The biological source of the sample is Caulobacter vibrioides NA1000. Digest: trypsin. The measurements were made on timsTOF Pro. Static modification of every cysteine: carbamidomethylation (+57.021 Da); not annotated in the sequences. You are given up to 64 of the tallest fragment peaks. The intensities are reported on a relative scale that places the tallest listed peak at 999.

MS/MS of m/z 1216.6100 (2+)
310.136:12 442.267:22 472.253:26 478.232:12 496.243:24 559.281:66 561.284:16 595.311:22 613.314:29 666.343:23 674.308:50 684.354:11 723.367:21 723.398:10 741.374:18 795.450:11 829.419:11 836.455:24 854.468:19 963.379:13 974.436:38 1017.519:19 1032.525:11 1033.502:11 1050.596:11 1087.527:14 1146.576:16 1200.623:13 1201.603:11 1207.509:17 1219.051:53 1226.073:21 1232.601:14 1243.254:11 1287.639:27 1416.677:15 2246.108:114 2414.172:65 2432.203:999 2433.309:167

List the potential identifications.
VSPETVAGLYQSILNWDSPAER (99%)

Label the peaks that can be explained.
mz,ion
472.25,y4
559.28,y5
674.31,y6
974.44,y8
1087.53,y9
1200.62,y10
1287.64,y11
2246.11,y20
613.31,b6
684.35,b7
741.37,b8
854.47,b9
1017.52,b10
1232.60,b12
496.24,b5-H2O
595.31,b6-H2O
666.34,b7-H2O
723.37,b8-H2O
836.46,b9-H2O
2432.20,precursor
442.27,int QSIL

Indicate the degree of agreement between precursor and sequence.
Theoretical m/z = 1216.6083, thus error = +1.4 ppm.

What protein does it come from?
Uncharacterized protein (CCNA_00594, A0A0H3C660), residues 185 to 206.

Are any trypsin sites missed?
None present.

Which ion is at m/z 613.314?
m/z 613.314, ion b6, the first 6 residues (VSPETV), charge 1+.